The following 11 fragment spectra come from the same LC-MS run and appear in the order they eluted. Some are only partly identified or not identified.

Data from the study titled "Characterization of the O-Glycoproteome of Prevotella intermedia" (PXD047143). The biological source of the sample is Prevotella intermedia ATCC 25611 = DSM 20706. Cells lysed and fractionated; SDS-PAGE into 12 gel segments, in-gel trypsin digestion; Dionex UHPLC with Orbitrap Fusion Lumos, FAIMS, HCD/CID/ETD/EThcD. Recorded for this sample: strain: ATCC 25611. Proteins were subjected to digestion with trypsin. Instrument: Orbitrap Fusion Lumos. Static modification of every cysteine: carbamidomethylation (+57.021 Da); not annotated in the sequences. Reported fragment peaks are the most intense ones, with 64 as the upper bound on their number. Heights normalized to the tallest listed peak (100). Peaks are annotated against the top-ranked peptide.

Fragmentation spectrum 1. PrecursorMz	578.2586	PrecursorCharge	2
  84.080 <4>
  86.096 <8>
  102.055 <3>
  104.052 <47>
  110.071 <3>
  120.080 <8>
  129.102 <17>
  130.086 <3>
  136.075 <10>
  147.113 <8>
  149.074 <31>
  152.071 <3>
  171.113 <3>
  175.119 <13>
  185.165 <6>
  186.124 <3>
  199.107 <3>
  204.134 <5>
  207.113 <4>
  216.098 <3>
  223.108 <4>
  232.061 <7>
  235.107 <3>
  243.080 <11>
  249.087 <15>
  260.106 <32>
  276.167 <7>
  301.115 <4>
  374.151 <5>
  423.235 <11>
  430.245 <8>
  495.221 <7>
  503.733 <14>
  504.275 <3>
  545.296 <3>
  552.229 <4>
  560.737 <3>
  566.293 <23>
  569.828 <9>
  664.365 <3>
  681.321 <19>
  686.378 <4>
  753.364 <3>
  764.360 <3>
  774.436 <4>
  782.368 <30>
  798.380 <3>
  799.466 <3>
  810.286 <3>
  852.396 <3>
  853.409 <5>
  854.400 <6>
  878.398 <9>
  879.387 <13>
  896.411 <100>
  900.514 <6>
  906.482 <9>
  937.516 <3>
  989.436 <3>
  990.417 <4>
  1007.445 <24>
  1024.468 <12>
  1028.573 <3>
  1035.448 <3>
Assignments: y1 = 175.12; y2 = 276.17; y3 = 423.24; y4 = 566.29; y5 = 681.32; y6 = 782.37; y7 = 896.41; y8 = 1024.47; b2 = 260.11; b3 = 374.15; y6-H2O = 764.36; y7-H2O = 878.40; y7-NH3 = 879.39; y8-NH3 = 1007.45; y8-H2O++ = 503.73; b2-NH3 = 243.08; NT internal = 216.10; immonium M = 104.05; immonium F = 120.08
Ranked matches:
1) MQNTDE(+14.02)FTR	high, 90%

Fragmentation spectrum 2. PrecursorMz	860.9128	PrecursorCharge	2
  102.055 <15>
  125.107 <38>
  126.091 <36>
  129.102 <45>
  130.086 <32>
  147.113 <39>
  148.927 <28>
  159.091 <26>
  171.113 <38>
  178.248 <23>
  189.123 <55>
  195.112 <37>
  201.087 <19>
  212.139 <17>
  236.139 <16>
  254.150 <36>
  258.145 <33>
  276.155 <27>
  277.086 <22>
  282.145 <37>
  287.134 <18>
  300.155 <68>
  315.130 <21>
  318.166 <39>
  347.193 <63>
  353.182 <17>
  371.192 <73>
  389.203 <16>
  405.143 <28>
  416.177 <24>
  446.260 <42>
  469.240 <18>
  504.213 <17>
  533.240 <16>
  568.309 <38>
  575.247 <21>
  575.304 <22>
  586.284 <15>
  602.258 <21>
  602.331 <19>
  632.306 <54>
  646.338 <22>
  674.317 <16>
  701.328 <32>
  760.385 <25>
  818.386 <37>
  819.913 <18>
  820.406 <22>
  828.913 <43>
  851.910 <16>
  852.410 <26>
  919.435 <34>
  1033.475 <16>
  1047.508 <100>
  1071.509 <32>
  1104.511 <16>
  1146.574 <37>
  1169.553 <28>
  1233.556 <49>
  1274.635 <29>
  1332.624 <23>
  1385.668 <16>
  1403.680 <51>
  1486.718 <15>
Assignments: y1 = 147.11; y2 = 276.16; y3 = 347.19; y4 = 446.26; y5 = 575.30; y6 = 646.34; y7 = 760.39; y9 = 1047.51; y10 = 1146.57; y12 = 1274.64; y13 = 1403.68; b1 = 171.11; b4 = 504.21; b5 = 575.25; b6 = 674.32; y1-H2O = 129.10; y1-NH3 = 130.09; y2-H2O = 258.15; y13-H2O = 1385.67; y14-CH4SO = 1486.72; b2-CH4SO = 254.15; prec-CH4SO++ = 828.91; prec-H2O++ = 851.91; AEV-H2O internal = 282.15; TNA internal = 287.13; AEV internal = 300.16; NAE internal = 315.13; AEVA internal = 371.19; M(+15.99)EGA internal = 405.14; TNAE internal = 416.18; immonium E = 102.06; immonium W = 159.09; prec-H2O++ 13C = 852.41
Ranked matches:
1) (+42.01)-KM(+15.99)EGAVWTNAEVAEK	low, 55%
2) K(+42.01)M(+15.99)EGAVWTNAEVAEK	very low, 35%
The peaks do not settle the modification site.

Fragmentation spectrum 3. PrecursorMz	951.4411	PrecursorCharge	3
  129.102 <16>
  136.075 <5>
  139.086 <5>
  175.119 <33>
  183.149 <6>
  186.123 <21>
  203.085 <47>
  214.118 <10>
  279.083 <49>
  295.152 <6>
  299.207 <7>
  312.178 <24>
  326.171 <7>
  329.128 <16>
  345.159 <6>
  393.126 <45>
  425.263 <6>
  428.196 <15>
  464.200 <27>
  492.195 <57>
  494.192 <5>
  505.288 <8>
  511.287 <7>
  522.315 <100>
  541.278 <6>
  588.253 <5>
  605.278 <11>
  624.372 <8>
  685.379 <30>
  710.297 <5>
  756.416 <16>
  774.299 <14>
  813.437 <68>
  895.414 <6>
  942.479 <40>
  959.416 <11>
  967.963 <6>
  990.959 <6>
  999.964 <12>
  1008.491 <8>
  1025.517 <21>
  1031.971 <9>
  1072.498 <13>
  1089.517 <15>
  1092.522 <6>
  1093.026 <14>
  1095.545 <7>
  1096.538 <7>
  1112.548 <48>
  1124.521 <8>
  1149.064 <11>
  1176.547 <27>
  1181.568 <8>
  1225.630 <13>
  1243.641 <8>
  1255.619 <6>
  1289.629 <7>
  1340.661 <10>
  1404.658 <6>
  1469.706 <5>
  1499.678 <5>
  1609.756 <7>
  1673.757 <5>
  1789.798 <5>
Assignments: y1 = 175.12; y2 = 312.18; y3 = 425.26; y4 = 522.32; y5 = 685.38; y6 = 756.42; y7 = 813.44; y8 = 942.48; y18++ = 1031.97; y20++ = 1124.52; b2 = 279.08; b3 = 393.13; b4 = 492.20; b5 = 605.28; y2-NH3 = 295.15; y4-NH3 = 505.29; y11-H2O = 1255.62; b3-CH4SO = 329.13; b4-CH4SO = 428.20; b5-CH4SO = 541.28; b5-NH3 = 588.25; a4 = 464.20; GK internal = 186.12; NV internal = 214.12; IGK internal = 299.21; PID internal = 326.17; MNV internal = 345.16; immonium Y = 136.08
Ranked matches:
1) M(+15.99)MNVIGKPIDGM(+31.99)EDLSMEGAYPIHR	low, 40%
2) M(+15.99)MNVIGKPIDGMEDLSM(+31.99)EGAYPIHR	very low, 25%
3) MM(+15.99)NVIGKPIDGM(+31.99)EDLSMEGAYPIHR	very low, 20%
The peaks do not settle the modification site.

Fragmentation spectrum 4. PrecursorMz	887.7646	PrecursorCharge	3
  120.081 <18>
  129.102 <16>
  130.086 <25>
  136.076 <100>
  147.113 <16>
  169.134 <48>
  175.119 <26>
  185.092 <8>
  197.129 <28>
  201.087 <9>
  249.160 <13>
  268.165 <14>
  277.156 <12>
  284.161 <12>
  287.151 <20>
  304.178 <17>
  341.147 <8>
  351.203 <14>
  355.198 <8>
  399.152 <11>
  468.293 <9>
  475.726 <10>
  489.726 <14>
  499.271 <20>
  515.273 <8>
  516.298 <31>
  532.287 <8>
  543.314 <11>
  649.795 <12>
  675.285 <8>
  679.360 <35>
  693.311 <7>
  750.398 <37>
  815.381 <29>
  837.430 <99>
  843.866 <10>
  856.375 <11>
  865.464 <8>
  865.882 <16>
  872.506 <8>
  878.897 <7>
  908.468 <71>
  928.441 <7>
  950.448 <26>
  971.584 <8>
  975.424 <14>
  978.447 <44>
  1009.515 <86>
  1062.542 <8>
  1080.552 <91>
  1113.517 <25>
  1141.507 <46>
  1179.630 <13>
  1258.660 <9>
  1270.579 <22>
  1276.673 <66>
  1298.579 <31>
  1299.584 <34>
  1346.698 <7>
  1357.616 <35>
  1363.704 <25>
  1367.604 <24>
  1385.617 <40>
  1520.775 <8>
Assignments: -
Ranked matches: unassigned

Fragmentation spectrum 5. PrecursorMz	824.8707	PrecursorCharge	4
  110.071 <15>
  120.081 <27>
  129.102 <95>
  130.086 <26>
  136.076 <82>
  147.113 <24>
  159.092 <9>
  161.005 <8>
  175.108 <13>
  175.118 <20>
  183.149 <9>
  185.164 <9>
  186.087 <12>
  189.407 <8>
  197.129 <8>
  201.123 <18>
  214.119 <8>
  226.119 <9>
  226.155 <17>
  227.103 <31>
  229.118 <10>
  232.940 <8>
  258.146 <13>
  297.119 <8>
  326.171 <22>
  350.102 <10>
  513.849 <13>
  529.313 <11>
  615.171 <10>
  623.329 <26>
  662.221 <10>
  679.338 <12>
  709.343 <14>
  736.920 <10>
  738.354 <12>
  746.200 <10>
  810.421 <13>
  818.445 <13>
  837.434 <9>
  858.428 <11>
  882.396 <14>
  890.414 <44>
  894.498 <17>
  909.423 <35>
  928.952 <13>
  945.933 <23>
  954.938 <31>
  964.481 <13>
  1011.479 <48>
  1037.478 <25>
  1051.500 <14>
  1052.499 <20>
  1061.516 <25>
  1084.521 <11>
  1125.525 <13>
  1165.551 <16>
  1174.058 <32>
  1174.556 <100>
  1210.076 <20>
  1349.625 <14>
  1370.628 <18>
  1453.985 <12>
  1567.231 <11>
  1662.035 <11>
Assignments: y1 = 175.12; y4 = 623.33; y5 = 738.35; y7 = 909.42; y8 = 1037.48; y14++ = 890.41; y15++ = 954.94; y16++ = 1011.48; y18++ = 1125.53; y19++ = 1174.06; y15-H2O++ = 945.93; y17-NH3++ = 1052.50; y19-NH3++ = 1165.55; a2 = 175.11; QG internal = 186.09; EV-CO internal = 201.12; PE internal = 227.10; EV internal = 229.12; PEV internal = 326.17; SM(+15.99)D internal = 350.10; immonium H = 110.07; immonium F = 120.08; immonium Y = 136.08; immonium W = 159.09; y19++ 13C = 1174.56
Ranked matches:
1) TTYSM(+15.99)DYAPEVLESFENKHQGNDYWVR isolated at M+1	high, 90%

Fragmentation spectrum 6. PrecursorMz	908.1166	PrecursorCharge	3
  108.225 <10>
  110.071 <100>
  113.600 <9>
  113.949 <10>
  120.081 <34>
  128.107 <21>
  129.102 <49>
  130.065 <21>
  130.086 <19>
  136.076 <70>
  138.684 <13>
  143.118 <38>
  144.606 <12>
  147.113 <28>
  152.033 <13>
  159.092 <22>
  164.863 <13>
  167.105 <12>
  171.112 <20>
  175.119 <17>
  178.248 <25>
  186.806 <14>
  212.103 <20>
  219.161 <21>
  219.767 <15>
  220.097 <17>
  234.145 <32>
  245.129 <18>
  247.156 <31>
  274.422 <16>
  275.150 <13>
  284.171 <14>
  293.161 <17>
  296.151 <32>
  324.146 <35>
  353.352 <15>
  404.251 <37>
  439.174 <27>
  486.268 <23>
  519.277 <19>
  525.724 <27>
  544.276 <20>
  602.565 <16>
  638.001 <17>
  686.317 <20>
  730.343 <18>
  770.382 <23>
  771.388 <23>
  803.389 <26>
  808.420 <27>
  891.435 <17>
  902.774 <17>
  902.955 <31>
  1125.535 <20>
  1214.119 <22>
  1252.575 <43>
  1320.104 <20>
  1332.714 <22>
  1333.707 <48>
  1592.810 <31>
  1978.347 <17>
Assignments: y1 = 147.11; y2 = 234.15; y4 = 404.25; y5 = 519.28; y13 = 1333.71; b2 = 324.15; b3 = 439.17; b10 = 1252.58; y1-H2O = 129.10; y1-NH3 = 130.09; b8-H2O++ = 525.72; b11-H2O++ = 686.32; a2 = 296.15; VA-CO internal = 143.12; VA internal = 171.11; PF internal = 245.13; PFVAE internal = 544.28; immonium H = 110.07; immonium F = 120.08; immonium Y = 136.08; immonium W = 159.09
Ranked matches:
1) HWDHYVETIAHPFVAEVTAN(+0.98)GISK	high, 90%

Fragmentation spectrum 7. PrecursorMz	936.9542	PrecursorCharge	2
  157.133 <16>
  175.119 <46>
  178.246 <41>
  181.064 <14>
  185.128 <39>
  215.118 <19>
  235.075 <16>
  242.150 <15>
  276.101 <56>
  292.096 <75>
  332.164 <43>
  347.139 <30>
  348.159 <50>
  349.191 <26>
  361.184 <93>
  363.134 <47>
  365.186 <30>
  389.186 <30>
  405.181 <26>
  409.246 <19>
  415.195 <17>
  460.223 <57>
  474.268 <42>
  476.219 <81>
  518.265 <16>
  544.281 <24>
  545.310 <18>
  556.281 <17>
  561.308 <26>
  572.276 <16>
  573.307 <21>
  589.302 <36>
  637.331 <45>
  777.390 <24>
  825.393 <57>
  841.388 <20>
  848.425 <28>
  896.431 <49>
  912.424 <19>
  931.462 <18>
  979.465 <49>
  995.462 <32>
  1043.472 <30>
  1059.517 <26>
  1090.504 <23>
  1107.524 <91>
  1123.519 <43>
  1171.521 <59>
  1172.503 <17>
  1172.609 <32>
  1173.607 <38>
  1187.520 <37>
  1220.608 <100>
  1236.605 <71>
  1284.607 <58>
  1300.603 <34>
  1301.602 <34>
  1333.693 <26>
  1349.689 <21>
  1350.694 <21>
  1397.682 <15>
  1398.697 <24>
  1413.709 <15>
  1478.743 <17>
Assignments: y1 = 175.12; y3 = 361.18; y4 = 474.27; y5 = 637.33; y7 = 825.39; y8 = 896.43; y9 = 1043.47; y10 = 1171.52; y11 = 1284.61; y12 = 1397.68; b2 = 185.13; b3 = 348.16; b4 = 476.22; b5 = 589.30; y9-CH4SO = 979.47; y10-CH4SO = 1107.52; y11-CH4SO = 1220.61; y12-CH4SO = 1333.69; b5-NH3 = 572.28; a2 = 157.13; a5 = 561.31; M(+15.99)AG internal = 276.10; QM(+15.99)A internal = 347.14; AM(+31.99)Q internal = 363.13; IQM(+15.99) internal = 389.19; M(+31.99)QI internal = 405.18; IQM(+15.99)A internal = 460.22; M(+31.99)QII internal = 518.27; y12 13C = 1398.70
Ranked matches:
1) LAM(+31.99)QIIQM(+15.99)AGMYLGER	high, 85%

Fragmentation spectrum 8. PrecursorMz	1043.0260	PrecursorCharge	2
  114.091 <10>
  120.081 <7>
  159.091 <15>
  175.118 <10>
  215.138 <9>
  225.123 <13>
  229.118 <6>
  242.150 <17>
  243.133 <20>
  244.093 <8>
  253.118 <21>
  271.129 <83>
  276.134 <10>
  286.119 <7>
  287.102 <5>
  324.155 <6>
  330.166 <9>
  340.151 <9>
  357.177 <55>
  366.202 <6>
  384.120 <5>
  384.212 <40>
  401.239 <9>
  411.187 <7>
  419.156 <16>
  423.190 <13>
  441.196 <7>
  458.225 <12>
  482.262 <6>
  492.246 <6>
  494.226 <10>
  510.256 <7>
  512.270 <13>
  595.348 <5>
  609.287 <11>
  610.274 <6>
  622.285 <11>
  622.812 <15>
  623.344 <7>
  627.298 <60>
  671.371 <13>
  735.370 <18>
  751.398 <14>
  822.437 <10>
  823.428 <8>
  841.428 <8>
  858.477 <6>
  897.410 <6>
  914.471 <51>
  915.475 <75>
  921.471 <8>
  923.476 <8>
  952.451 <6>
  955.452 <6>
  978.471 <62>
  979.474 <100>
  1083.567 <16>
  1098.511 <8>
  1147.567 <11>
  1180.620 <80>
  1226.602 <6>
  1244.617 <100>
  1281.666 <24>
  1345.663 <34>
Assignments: y3 = 423.19; y4 = 494.23; y5 = 622.29; y6 = 735.37; y8 = 921.47; y10 = 1147.57; y11 = 1244.62; y11++ = 622.81; y12 = 1345.66; b2 = 271.13; b3 = 384.21; b4 = 512.27; b5 = 627.30; b7 = 841.43; y6-CH4SO = 671.37; y10-CH4SO = 1083.57; y11-CH4SO = 1180.62; y11-H2O = 1226.60; y12-CH4SO = 1281.67; b2-H2O = 253.12; b3-H2O = 366.20; b5-H2O = 609.29; b5-NH3 = 610.27; a1 = 114.09; a2 = 243.13; IT internal = 215.14; DI internal = 229.12; LQ internal = 242.15; QD internal = 244.09; PPE internal = 324.16; DIT internal = 330.17; LQD internal = 357.18; PPES internal = 411.19; QDIT internal = 458.23; PPESV internal = 510.26
Ranked matches:
1) (+42.01)-VELQDITPPESVLQAM(+15.99)EK	high, 85%

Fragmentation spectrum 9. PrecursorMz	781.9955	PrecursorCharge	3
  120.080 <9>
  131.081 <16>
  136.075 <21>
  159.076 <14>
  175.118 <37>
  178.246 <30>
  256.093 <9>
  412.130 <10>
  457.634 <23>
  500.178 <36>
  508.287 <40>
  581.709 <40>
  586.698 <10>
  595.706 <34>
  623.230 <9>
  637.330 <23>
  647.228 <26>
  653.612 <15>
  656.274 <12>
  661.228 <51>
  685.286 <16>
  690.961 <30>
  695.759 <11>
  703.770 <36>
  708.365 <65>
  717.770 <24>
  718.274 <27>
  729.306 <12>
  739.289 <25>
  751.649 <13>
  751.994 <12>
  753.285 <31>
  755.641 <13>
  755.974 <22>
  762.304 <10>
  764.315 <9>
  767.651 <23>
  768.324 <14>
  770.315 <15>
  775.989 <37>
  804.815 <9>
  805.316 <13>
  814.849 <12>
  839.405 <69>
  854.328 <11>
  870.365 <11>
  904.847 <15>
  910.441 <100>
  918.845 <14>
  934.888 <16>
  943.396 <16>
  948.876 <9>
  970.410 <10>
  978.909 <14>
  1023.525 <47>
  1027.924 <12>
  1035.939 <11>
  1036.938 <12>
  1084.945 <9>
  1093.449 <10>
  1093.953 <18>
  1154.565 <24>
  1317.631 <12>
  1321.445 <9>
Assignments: y1 = 175.12; y4 = 508.29; y5 = 637.33; y6 = 708.37; y7 = 839.41; y8 = 910.44; y9 = 1023.53; y10 = 1154.57; y11 = 1317.63; y15++ = 943.40; y16++ = 978.91; y17++ = 1035.94; y17+++ = 690.96; y18++ = 1093.45; y18+++ = 729.31; b2 = 159.08; b11 = 1321.45; y14-H2O++ = 870.37; y15-NH3++ = 934.89; y16-NH3++ = 970.41; y18-NH3++ = 1084.95; b3-H2O = 256.09; a2 = 131.08; prec-H2O+++ = 775.99; immonium Y = 136.08; y18++ 13C = 1093.95
Ranked matches:
1) GTDNAQECLYMLAMAEYGLR with a calcium ion in place of two protons (+37.947 Da); the site is not settled	high, 90%

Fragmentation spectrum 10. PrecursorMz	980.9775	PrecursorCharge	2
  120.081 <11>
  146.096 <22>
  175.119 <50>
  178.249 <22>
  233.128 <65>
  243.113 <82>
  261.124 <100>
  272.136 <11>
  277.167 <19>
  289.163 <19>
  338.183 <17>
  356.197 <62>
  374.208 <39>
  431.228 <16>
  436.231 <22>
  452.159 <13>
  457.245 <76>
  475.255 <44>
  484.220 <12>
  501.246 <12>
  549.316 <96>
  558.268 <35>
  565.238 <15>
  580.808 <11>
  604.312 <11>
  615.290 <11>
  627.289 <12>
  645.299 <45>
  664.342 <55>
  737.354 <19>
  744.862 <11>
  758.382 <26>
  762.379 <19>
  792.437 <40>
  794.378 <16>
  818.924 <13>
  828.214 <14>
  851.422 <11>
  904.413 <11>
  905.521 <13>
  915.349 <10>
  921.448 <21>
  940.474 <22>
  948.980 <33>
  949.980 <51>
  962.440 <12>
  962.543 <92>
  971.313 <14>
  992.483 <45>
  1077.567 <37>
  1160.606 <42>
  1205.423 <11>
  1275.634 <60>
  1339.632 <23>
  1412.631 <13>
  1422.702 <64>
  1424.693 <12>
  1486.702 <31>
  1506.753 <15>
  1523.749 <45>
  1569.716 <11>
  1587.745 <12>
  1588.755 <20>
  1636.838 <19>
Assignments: y1 = 175.12; y2 = 289.16; y3 = 436.23; y4 = 549.32; y5 = 664.34; y6 = 792.44; y7 = 905.52; y8 = 962.54; y9 = 1077.57; y11 = 1339.63; y12 = 1486.70; y13 = 1587.75; y13++ = 794.38; b2 = 261.12; b3 = 374.21; b4 = 475.26; b6 = 737.35; b12 = 1412.63; y2-NH3 = 272.14; y10-CH4SO = 1160.61; y11-CH4SO = 1275.63; y12-CH4SO = 1422.70; y13-CH4SO = 1523.75; y13-CH4SO++ = 762.38; y14-CH4SO = 1636.84; b2-H2O = 243.11; b3-H2O = 356.20; b4-H2O = 457.25; b5-H2O = 604.31; a1 = 146.10; a2 = 233.13; prec-CH4SO++ = 948.98; immonium F = 120.08; y13 13C = 1588.76
Ranked matches:
1) (+26.02)-FSLTFDM(+15.99)DGLKDLFNR	high, 90%

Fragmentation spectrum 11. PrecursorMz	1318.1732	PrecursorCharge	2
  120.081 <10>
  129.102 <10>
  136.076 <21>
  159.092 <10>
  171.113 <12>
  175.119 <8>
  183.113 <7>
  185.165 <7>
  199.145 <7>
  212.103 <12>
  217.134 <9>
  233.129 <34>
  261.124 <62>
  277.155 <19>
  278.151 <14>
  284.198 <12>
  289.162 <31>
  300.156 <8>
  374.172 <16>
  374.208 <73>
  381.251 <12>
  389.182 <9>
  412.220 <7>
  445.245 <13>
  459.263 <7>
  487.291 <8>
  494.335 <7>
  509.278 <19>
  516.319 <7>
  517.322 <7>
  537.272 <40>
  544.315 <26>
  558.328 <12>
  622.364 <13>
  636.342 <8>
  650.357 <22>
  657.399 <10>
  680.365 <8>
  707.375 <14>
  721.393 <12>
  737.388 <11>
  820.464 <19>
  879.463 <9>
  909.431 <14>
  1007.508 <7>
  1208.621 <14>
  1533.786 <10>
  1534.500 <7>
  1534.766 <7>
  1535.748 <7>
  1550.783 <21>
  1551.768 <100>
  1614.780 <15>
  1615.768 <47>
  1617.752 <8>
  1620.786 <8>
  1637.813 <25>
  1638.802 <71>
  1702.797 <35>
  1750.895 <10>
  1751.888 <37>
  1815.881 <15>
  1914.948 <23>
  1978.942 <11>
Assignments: y1 = 175.12; y2 = 289.16; y7 = 909.43; y10 = 1208.62; y13 = 1615.77; y14 = 1702.80; y15 = 1815.88; y16 = 1978.94; b2 = 171.11; b3 = 284.20; b4 = 381.25; b5 = 544.32; b6 = 657.40; b7 = 820.46; y13-CH4SO = 1551.77; y14-CH4SO = 1638.80; y15-CH4SO = 1751.89; y16-CH4SO = 1914.95; a5 = 516.32; LPY internal = 374.21; ALPY internal = 445.25; LPYL internal = 487.29; PYLY internal = 537.27; PYLYL internal = 650.36; PYLYLS internal = 737.39; immonium F = 120.08; immonium Y = 136.08
Ranked matches:
1) VALPYLYLSPM(+15.99)YSLVNLMFN(+0.98)NR	low, 55%
2) VALPYLYLSPM(+15.99)YSLVN(+0.98)LMFNNR	very low, 35%
The peaks do not settle the modification site.